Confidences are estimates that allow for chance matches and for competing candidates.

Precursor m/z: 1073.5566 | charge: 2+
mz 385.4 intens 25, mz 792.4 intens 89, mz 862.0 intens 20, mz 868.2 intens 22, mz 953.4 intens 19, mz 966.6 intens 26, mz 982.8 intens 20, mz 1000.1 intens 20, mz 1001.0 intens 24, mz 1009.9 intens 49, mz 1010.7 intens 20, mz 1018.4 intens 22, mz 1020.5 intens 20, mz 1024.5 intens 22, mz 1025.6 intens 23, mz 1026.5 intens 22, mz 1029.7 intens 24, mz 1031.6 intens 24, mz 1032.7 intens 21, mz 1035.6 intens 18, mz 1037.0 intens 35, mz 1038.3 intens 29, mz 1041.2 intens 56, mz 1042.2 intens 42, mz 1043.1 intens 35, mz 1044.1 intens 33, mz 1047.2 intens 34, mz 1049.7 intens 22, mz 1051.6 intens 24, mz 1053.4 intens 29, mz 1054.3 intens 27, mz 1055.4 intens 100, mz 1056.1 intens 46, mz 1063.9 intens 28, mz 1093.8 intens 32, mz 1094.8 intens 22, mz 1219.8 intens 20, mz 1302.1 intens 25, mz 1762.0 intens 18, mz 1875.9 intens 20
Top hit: NLALC(triox)PANHAPLQEAAVIPR (uncertain)
Observed mass: 2145.099 Da
Fragment annotation:
  385.4 y3
  792.4 y15++
  868.2 y16++
  982.8 b9
  1025.6 a10
  1035.6 b10-H2O
  1053.4 b10
  1093.8 y10
  1094.8 y10 isotope
  1302.1 y12
  1762.0 b17

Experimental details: The sample was taken from Homo sapiens. Sample details: strain: HEK293T; material: nuclear extract; extract: Strep-Tactin pull-down. Digested with trypsin. Note that the data were acquired on Orbitrap Fusion Lumos with CID fragmentation. Fragment m/z values are accurate only to about 0.5.